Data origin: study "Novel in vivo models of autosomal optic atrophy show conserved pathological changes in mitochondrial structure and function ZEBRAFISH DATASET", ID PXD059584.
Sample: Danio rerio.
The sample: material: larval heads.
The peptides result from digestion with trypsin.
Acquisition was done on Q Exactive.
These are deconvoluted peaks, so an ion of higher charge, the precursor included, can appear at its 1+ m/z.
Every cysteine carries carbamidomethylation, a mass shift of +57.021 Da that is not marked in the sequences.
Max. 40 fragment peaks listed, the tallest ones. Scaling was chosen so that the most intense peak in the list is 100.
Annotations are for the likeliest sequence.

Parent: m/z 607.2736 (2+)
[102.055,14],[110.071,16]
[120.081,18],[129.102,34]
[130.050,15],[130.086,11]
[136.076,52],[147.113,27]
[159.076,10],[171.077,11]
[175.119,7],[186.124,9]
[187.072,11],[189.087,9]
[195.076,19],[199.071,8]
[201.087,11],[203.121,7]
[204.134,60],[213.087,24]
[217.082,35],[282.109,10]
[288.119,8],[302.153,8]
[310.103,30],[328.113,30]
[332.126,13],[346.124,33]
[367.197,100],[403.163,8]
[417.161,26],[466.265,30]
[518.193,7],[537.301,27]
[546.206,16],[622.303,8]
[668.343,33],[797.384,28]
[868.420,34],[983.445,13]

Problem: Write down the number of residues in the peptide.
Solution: Its length is 11 residues.

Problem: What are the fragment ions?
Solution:
| m/z | ion |
|---|---|
| 147.113 | y1+ |
| 204.134 | y2+ |
| 367.197 | y3+ |
| 466.265 | y4+ |
| 537.301 | y5+ |
| 668.343 | y6+ |
| 797.384 | y7+ |
| 868.420 | y8+ |
| 983.445 | y9+ |
| 130.050 | b1+ |
| 346.124 | b3+ |
| 417.161 | b4+ |
| 546.206 | b5+ |
| 129.102 | y1-H2O+ |
| 130.086 | y1-NH3+ |
| 186.124 | y2-H2O+ |
| 213.087 | b2-H2O+ |
| 328.113 | b3-H2O+ |
| 102.055 | a1+ |
| 159.076 | internal-DA-CO |
| 187.072 | internal-DA |
| 189.087 | internal-TD-CO |
| 199.071 | internal-TD-H2O |
| 201.087 | internal-AE |
| 217.082 | internal-TD |
| 288.119 | internal-TDA |
| 302.153 | internal-MAV |
| 332.126 | internal-AEM |
| 403.163 | internal-AEMA |
| 136.076 | Imm-Y |

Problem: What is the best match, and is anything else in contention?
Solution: (+42.01)-STDAEMAVYGK (0.99)

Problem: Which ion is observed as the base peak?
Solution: m/z 367.197 is due to y3+, that is, the last 3 residues (YGK), charge 1+.

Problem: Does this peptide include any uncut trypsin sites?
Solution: No missed sites.

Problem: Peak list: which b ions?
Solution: b1, b3, b4 and b5.